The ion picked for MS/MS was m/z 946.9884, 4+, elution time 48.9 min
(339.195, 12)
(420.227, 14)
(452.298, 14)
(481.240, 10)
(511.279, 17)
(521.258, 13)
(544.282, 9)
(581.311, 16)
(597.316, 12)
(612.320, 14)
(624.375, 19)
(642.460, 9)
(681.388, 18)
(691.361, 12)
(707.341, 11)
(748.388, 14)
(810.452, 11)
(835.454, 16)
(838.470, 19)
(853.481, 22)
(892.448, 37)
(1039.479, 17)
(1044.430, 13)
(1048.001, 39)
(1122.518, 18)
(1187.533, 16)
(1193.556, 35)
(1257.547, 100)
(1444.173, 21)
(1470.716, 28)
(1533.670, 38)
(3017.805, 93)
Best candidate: TAPLGAISAAPWGSALILPISYTYIAM[Oxidation]M[Oxidation]GSGGLTDASK
Est. probability: 90%
Modified residues: oxidation on M27 and oxidation on M28; Formula: C170H270N40O53S2; Theoretical neutral mass: 3783.9103 Da; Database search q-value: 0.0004
Ions assigned: y5 = 521.26 | internal-PWGSAL = 612.32 | b7 = 624.38 | y7 = 691.36 | y8 = 748.39 | b10 = 853.48 | y10 = 892.45 | y11 = 1039.48 | y20++ = 1048.00 | y12-CH4SO = 1122.52 | y13-CH4SO = 1193.56 | y13 = 1257.55

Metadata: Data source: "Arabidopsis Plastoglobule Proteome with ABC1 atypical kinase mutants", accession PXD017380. The sample was obtained from Arabidopsis thaliana. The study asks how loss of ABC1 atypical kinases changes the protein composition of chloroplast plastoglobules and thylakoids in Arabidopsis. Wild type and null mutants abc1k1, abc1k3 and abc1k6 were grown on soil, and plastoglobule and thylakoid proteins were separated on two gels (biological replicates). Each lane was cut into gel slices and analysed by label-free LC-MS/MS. Recorded for this sample: strain: Col-0; time: 2.5 weeks growth; medium: soil, 16 hour photoperiod. Protein digestion was performed with trypsin. MS instrument: Q Exactive.